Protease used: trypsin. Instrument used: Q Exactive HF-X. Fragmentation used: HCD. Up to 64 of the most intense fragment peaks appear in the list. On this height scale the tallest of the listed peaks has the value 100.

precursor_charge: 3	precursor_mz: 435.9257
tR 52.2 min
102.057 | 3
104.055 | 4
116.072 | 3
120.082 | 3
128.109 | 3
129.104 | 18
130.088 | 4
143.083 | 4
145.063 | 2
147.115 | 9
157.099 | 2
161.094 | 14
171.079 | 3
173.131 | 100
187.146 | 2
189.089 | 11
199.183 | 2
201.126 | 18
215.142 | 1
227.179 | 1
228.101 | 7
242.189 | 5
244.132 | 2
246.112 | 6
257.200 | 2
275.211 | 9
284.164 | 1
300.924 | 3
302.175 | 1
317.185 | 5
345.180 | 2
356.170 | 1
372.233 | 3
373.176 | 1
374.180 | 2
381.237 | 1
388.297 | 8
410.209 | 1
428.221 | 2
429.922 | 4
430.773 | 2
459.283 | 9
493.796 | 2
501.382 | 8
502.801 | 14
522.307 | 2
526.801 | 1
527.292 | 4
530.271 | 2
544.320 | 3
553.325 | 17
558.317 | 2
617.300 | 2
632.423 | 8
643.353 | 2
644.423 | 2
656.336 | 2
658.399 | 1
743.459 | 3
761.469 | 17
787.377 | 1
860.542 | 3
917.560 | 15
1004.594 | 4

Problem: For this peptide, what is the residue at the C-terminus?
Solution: Lysine (K).

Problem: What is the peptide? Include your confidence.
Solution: SLTSGVEMLLKK
Confidence: firm

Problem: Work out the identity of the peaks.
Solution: imm(E) = 102.06 | imm(M) = 104.06 | y1-H2O = 129.10 | y1-NH3 = 130.09 | internal-SG = 145.06 | y1 = 147.12 | internal-GV = 157.10 | internal-TS-CO = 161.09 | internal-TS-H2O = 171.08 | a2 = 173.13 | internal-LT-CO = 187.15 | internal-TS = 189.09 | internal-LL-CO = 199.18 | b2 = 201.13 | internal-LT = 215.14 | internal-LL = 227.18 | internal-TSG-H2O = 228.10 | internal-LK = 242.19 | internal-SGV = 244.13 | internal-TSG = 246.11 | y2-H2O = 257.20 | y2 = 275.21 | b3-H2O = 284.16 | b3 = 302.18 | internal-TSGV = 345.18 | internal-EML-H2O = 356.17 | y6-H2O 2+ = 372.23 | internal-SGVE = 373.18 | internal-EML = 374.18 | y6 2+ = 381.24 | y3 = 388.30 | b5-H2O = 428.22 | precursor-H2O 3+ = 429.92 | y7 2+ = 430.77 | y8 2+ = 459.28 | y9-H2O 2+ = 493.80 | y4 = 501.38 | y9 2+ = 502.80 | b6-H2O = 527.29 | y10-H2O 2+ = 544.32 | y10 2+ = 553.33 | y5 = 632.42 | b7-H2O = 656.34 | y6-H2O = 743.46 | y6 = 761.47 | b8-H2O = 787.38 | y7 = 860.54 | y8 = 917.56 | y9 = 1004.59